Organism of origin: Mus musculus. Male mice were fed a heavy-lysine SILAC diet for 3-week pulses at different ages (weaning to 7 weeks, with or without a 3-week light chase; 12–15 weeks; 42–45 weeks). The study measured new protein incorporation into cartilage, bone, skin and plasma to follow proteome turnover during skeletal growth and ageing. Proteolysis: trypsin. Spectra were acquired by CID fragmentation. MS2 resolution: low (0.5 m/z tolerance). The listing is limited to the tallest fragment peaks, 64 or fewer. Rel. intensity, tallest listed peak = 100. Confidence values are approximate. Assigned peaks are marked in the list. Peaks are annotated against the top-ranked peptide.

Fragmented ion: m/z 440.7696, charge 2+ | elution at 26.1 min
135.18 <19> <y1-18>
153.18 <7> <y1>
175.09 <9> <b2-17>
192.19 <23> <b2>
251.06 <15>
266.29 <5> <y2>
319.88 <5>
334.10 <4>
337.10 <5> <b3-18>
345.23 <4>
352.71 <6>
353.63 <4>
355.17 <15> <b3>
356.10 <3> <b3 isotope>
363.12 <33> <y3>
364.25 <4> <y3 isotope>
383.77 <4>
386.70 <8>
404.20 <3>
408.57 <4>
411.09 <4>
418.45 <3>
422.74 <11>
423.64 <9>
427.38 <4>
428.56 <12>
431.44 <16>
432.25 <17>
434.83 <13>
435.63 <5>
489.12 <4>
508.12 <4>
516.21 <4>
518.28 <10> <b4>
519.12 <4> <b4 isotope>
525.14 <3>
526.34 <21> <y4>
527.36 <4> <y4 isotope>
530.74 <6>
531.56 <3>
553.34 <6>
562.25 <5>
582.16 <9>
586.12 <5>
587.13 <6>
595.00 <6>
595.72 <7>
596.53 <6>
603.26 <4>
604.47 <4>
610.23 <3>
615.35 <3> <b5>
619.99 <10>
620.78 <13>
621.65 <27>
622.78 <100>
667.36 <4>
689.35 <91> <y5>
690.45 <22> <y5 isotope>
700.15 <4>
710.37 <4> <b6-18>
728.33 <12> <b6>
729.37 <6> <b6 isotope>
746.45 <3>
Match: GK[Label:13C(6)]YYPLK[Label:13C(6)] (confidence 99%)
PTMs: a heavy SILAC label on K2 and a heavy SILAC label on K7 | Theoretical neutral mass: 879.5257 Da | Precursor mass error: -1.2 ppm | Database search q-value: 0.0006 | Protein match: Creatine kinase M-type (Ckm, P07310) | Position in protein: 171-177 | Order taken from the database: G1-K2